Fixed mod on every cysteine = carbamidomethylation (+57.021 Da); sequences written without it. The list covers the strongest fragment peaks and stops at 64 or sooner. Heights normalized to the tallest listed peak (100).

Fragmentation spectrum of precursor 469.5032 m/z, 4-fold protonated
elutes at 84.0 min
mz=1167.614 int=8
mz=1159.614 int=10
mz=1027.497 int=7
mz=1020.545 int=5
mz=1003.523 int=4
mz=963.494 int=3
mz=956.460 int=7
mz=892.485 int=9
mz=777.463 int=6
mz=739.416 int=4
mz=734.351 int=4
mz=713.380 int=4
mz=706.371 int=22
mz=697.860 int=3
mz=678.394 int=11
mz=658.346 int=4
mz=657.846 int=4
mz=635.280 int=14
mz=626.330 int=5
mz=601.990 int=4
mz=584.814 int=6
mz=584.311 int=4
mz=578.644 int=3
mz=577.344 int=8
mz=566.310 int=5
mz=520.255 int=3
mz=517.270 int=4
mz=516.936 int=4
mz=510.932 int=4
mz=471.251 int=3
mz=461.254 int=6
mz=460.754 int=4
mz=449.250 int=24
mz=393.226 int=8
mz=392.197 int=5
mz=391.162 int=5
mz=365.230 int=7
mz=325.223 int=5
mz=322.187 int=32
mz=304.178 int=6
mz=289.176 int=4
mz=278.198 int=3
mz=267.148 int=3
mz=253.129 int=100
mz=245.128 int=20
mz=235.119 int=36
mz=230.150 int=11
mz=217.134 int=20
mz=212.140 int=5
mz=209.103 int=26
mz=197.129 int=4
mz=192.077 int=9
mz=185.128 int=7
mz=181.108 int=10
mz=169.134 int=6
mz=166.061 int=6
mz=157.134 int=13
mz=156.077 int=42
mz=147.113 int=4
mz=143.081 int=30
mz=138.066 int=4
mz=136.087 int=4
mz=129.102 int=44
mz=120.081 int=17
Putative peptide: AALAHPFFQDVTKPVPH 99%
Modifications: none | Formula: C89H131N23O22 | Precursor error: -0.1 ppm | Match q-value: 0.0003 | Taxon: Homo sapiens | Order not fixed by the main ion series: L3-A4, P14-V15
Annotation: {"156.077": "y1 +H", "253.129": "y2 +P", "449.250": "y4 +PV", "577.344": "y5 +K", "289.176": "y5(2+)", "678.394": "y6 +T", "777.463": "y7 +V", "892.485": "y8 +D", "1020.545": "y9 +Q", "1167.614": "y10 +F", "584.311": "y10(2+)", "657.846": "y11(2+) +F", "706.371": "y12(2+) +P", "471.251": "y12(3+)", "516.936": "y13(3+) +H", "601.990": "y16(3+) +ALA", "143.081": "b2 +AA", "138.066": "y1-18", "235.119": "y2-18", "1003.523": "y9-17", "697.860": "y12-17(2+)", "157.134": "int(AL-28)", "169.134": "int(PV-28)", "181.108": "int(AH-28)", "185.128": "int(AL)", "197.129": "int(PV)", "209.103": "int(AH)", "212.140": "int(TK-18)", "217.134": "int(PF-28)", "230.150": "int(TK)", "245.128": "int(PF)", "322.187": "int(LAH)", "325.223": "int(KPV)", "391.162": "int(FQD)", "392.197": "int(PFF)", "393.226": "int(ALAH)", "520.255": "int(PFFQ)", "635.280": "int(PFFQD)", "734.351": "int(PFFQDV)", "120.081": "immonium F", "517.270": "y13(3+) iso1", "584.814": "y10(2+) iso1", "658.346": "y11(2+) iso1"}

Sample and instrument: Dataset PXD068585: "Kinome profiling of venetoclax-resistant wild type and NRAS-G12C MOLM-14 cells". Sample: Homo sapiens. Conditions of this sample: strain: MOLM-14; material: cells; genotype: NRAS G12C; extract: multiplexed kinase inhibitor bead enrichment. The proteins had been digested by trypsin. Spectra were recorded on Q Exactive HF using HCD fragmentation.